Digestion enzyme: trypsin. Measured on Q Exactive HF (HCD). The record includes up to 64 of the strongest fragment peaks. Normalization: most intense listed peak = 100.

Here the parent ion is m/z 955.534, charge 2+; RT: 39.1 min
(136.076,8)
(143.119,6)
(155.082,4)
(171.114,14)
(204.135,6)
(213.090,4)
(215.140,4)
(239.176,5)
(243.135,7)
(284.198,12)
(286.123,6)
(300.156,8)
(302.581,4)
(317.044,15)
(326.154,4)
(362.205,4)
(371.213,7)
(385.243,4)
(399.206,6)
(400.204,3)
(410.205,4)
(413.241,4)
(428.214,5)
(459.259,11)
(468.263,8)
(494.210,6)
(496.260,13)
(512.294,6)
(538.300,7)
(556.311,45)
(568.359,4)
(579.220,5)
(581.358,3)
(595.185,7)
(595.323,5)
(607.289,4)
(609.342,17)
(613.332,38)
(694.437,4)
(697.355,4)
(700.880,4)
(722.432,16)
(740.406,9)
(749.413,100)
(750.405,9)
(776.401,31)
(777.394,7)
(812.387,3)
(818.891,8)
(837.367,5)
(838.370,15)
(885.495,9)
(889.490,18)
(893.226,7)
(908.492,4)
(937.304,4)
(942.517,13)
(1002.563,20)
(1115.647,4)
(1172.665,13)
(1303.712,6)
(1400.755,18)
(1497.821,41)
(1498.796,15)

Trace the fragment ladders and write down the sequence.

At charge 2+, a precursor m/z of 955.534 gives a neutral mass of 1909.053 Da.

y ions in order from the C-terminus, measured from water plus a proton (19.018):
y2 204.135: +185.117 = a gap (could be G + K, in either order)
y4 362.205: +158.070 = a gap (could be A + S, or G + T, in either order)
y5 459.259: +97.054 = P
y6 556.311: +97.052 = P
y7 613.332: +57.021 = G
y8 776.401: +163.069 = Y
y9 889.490: +113.089 = L/I
y10 1002.563: +113.073 = L/I
y11 1115.647: +113.084 = L/I
y12 1172.665: +57.018 = G
y13 1303.712: +131.047 = M
y14 1400.755: +97.043 = P
y15 1497.821: +97.066 = P
From the last y ion to the intact peptide (MH+): 412.24 = an open gap

The b ladder begins at 1.007 (a proton) and is read from the N-terminus:
b2 171.114: +170.107 = a gap (could be A + V, or G + L/I, in either order)
b3 284.198: +113.084 = L/I
b4 413.241: +129.043 = E
b ion 908.492: +495.251 = an open gap

These steps get as far as {170.107}LEPPMGLLLYGPP{158.070}{185.117}, leaving the gaps open. Any L could be I.

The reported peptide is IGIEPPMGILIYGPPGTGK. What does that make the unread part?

- IG: calculated 170.106, observed 170.107
- GT: calculated 158.069, observed 158.070
- GK: calculated 185.116, observed 185.117
Peptide mass: 1909.038 Da (calculated).

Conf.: 90%
Marked peaks: y2 at 204.14, y4 at 362.21, y5 at 459.26, y6 at 556.31, y7 at 613.33, y8 at 776.40, y9 at 889.49, y10 at 1002.56, y11 at 1115.65, y12 at 1172.67, y13 at 1303.71, y14 at 1400.76, y14(2+) at 700.88, y15 at 1497.82, y15(2+) at 749.41, b2 at 171.11, b3 at 284.20, b4 at 413.24, b9 at 908.49, y6-18 at 538.30, y7-18 at 595.32, y15-18(2+) at 740.41, b8-18 at 777.39, a2 at 143.12, a4 at 385.24, internal GP at 155.08, internal IE-28 at 215.14, internal IE at 243.14, internal PMG at 286.12, internal GIE at 300.16, internal PPM at 326.15, internal PMGI at 399.21, internal PPGTG at 410.21, internal PPMGI at 496.26, internal PMGIL at 512.29, internal PPMGIL at 609.34, immonium Y at 136.08